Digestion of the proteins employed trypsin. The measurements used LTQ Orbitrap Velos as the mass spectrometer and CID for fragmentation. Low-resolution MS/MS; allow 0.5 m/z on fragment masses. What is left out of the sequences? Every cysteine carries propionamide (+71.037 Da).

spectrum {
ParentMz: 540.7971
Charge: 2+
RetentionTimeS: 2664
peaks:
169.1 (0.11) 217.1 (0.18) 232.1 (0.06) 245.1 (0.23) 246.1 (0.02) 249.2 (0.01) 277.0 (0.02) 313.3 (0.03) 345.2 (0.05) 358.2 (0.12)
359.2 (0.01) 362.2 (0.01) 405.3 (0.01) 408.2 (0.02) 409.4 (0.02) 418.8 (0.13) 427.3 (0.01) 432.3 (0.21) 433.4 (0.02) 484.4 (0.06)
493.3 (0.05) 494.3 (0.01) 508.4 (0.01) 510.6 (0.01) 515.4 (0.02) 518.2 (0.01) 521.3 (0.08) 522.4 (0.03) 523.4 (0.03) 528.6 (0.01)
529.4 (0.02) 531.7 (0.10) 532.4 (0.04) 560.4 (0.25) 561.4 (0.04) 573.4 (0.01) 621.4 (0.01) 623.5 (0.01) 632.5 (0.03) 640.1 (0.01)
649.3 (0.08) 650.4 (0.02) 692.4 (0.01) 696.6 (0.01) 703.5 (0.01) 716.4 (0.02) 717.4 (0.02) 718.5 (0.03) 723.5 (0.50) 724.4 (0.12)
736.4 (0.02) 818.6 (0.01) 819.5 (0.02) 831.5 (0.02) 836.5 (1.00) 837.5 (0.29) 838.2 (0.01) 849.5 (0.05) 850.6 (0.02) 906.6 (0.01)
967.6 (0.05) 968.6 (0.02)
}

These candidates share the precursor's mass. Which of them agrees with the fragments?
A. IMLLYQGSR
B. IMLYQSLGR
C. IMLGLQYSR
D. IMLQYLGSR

The peptide is IMLYQSLGR (B). Matching the b and y ions to the spectrum gives 10 for A, 18 for B, 12 for C and 13 for D.

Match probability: 0.99
Assigned peaks:
a2 217.1
y2 232.1
b2 245.1
y3 345.2
b3 358.2
b3 13C 359.2
y7²⁺ 418.8
y4 432.3
y4 13C 433.4
y8²⁺ 484.4
a4 493.3
b4 521.3
b4 13C 522.4
precursor-H2O²⁺ 531.7
y5 560.4
y5 13C 561.4
b5 649.3
b5 13C 650.4
b6-H2O 718.5
y6 723.5
y6 13C 724.4
b6 736.4
y7-NH3 819.5
y7 836.5
y7 13C 837.5
b7 849.5
b7 13C 850.6
y8 967.6
y8 13C 968.6